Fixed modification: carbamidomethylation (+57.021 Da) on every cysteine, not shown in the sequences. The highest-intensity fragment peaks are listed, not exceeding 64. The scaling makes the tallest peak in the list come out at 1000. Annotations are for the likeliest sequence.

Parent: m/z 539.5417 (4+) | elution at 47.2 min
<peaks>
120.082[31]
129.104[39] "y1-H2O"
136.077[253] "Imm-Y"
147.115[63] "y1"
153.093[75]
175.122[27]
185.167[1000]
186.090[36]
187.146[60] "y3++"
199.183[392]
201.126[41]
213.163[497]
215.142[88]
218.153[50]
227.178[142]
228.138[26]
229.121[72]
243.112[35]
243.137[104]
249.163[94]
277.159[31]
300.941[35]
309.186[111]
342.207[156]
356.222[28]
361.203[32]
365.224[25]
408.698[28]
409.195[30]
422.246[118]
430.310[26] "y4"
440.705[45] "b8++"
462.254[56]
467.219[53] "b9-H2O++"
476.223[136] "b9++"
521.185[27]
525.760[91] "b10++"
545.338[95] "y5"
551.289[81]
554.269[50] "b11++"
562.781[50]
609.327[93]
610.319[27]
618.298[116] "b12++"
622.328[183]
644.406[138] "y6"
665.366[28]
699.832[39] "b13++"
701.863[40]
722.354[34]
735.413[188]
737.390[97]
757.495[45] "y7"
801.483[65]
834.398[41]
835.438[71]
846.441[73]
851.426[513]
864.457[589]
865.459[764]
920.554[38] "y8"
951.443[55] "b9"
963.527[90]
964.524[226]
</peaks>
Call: THRPEDGSAVGQYLVN(deam)GLIK
Confidence in the match: 98%
Elemental formula: C94H151N27O31
Theoretical neutral mass: 2154.1069 Da
Bonds covered: 11 of 19
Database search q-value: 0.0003
Protein's organism: Carnobacterium maltaromaticum
Residues the ladder does not order: T1-S8

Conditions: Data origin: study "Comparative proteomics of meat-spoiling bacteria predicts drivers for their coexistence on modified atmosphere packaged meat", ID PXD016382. The sample: material: bacterial cells; medium: meat simulation medium; time: exponential growth phase. Enzyme: trypsin. These are HCD spectra acquired on Q Exactive HF-X.